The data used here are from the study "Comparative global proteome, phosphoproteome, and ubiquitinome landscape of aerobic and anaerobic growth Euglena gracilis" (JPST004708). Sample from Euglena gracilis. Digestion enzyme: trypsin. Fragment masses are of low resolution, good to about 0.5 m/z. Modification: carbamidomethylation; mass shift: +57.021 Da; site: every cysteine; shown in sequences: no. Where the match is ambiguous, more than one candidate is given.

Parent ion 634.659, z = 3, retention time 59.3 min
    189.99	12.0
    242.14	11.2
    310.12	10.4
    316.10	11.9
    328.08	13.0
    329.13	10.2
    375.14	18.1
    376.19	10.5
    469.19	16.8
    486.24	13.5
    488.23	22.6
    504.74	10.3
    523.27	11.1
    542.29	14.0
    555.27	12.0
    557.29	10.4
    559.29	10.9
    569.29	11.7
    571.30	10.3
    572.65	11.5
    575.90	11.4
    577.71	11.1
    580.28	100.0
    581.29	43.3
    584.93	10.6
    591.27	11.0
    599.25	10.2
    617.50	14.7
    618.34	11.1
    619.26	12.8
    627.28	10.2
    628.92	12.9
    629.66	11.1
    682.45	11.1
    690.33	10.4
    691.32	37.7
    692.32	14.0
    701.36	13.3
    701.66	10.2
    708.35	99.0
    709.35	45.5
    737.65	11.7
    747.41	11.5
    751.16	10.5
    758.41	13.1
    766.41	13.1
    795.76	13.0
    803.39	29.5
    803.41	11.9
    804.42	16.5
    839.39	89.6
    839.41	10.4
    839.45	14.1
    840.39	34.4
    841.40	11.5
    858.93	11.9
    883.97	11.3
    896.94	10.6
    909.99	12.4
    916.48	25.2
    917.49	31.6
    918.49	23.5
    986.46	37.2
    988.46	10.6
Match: LAMLGM[+15.9949]LGLFMQGFATGK 95%
Molecular formula: C86H140N20O22S3 | Bond coverage: 9 of 17 | Protein match: Chloroplast light-harvesting complex II protein Lhcbm3 (A4QPH9) | Precursor neutral mass: 1900.955 Da | Order taken from the database: L1-M3, L4-G5, M6-G8, A15-K18
Peak annotations: 316.10 (b_3), 376.19 (y_4), 486.24 (b_5), 523.27 (y_5), 580.28 (y_6), 581.29 (y_6 M+1), 628.92 (p-H2O³⁺), 690.33 (b_13²⁺ or y_7-H2O), 691.32 (y_7-NH3), 692.32 (y_7-NH3 M+1), 708.35 (y_7), 709.35 (y_7 M+1), 803.39 (b_8), 839.39 (y_8), 916.48 (b_9), 986.46 (y_9)